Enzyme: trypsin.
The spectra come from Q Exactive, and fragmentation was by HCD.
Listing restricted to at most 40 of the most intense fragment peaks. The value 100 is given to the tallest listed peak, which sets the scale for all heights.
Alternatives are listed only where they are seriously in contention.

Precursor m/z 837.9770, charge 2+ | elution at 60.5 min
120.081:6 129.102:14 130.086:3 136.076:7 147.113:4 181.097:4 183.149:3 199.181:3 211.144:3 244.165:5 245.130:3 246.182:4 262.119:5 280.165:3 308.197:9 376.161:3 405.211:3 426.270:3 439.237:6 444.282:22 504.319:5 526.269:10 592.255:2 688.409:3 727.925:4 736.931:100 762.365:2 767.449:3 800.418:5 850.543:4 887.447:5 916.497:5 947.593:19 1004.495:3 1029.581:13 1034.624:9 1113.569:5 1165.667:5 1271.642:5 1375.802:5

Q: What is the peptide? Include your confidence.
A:
1. TTPPIMSPPPVIPTVK - 0.99

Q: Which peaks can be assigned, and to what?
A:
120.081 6 none
129.102 14 y1-18
130.086 3 y1-17
136.076 7 none
147.113 4 y1
181.097 4 none
183.149 3 int(PI-28)
199.181 3 none
211.144 3 int(PI)
244.165 5 none
245.130 3 int(IM)
246.182 4 y2
262.119 5 none
280.165 3 none
308.197 9 int(PPI)
376.161 3 none
405.211 3 none
426.270 3 y4-18
439.237 6 int(PPIM)
444.282 22 y4
504.319 5 int(PPPVI)
526.269 10 int(PPIMS)
592.255 2 none
688.409 3 y13^2
727.925 4 y14-18^2
736.931 100 y14^2
762.365 2 none
767.449 3 none
800.418 5 none
850.543 4 y8
887.447 5 none
916.497 5 none
947.593 19 y9
1004.495 3 none
1029.581 13 none
1034.624 9 y10
1113.569 5 none
1165.667 5 y11
1271.642 5 none
1375.802 5 y13